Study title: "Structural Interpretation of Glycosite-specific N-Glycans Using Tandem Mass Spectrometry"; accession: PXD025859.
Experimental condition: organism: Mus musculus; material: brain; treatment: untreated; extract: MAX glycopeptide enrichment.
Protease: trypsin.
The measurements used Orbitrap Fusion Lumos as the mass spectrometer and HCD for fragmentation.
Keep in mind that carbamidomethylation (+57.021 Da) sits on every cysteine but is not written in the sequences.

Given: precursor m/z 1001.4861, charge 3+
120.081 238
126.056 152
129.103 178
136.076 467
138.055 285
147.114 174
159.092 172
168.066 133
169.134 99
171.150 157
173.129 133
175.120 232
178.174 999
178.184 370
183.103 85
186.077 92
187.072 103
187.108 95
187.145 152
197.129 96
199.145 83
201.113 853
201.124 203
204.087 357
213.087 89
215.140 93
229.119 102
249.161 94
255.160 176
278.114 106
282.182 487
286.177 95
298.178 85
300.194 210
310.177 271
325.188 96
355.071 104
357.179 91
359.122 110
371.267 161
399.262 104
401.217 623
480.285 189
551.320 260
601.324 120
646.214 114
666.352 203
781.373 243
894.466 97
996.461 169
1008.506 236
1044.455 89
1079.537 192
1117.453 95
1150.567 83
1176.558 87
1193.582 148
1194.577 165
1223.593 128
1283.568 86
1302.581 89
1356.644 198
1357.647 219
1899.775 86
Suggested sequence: ISVVWNDDDSSTLTIYNANIDDAGIYK
Confidence: 0.99
Lower-ranked matches: none close
Modified residues: none; Theoretical neutral mass: 3001.4193 Da; Error: +5.7 ppm; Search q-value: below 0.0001; From protein: Neural cell adhesion molecule 1 (Ncam1, P13595); Location: 69-95
Explained peaks:
147.114	y1
310.177	y2
480.285	y4
551.320	y5
666.352	y6
781.373	y7
894.466	y8
1008.506	y9
1079.537	y10
1193.582	y11
1356.644	y12
1302.581	y23 2+
201.124	b2
300.194	b3
399.262	b4
1044.455	b9
129.103	y1-H2O
1176.558	y11-NH3
282.182	b3-H2O
173.129	a2
371.267	a4
286.177	int(SVV)
357.179	int(DAGI)
359.122	int(DDAG)
136.076	Imm-Y
159.092	Imm-W
1194.577	y11 isotope
1357.647	y12 isotope